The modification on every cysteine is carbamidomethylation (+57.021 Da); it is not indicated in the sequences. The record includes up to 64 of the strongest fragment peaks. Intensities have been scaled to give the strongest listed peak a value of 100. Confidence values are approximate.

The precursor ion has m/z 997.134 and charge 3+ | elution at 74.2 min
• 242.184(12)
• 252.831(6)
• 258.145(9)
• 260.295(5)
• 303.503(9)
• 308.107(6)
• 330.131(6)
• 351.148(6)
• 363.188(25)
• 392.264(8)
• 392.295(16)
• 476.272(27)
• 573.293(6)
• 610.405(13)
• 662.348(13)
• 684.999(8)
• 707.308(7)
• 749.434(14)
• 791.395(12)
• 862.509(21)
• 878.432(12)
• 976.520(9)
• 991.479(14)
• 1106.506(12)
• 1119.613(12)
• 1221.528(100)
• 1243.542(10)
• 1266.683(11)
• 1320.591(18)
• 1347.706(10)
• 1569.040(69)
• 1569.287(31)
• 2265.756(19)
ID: LKEQLHLQEFCQDVDDAEEWLSEK
Est. probability: 0.99
Elemental formula: C130H197N33O46S; Share of listed intensity explained: 56%; Backbone bonds with an ion: 13 of 23; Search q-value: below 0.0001; Taxon: Schistosoma mansoni
What each peak is:
mz,ion
242.18,b2
258.15,y2-18
308.11,internal-FC
330.13,internal-DVD
363.19,y3
476.27,y4
662.35,y5
749.43,b6
791.40,y6
862.51,b7
991.48,y8
1106.51,y9
1119.61,b9
1221.53,y10
1266.68,b10
1320.59,y11

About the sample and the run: Organism: Schistosoma mansoni. The sample: material: esophageal fragment; time: adult, 45 days after mouse infection. The sample was digested using trypsin.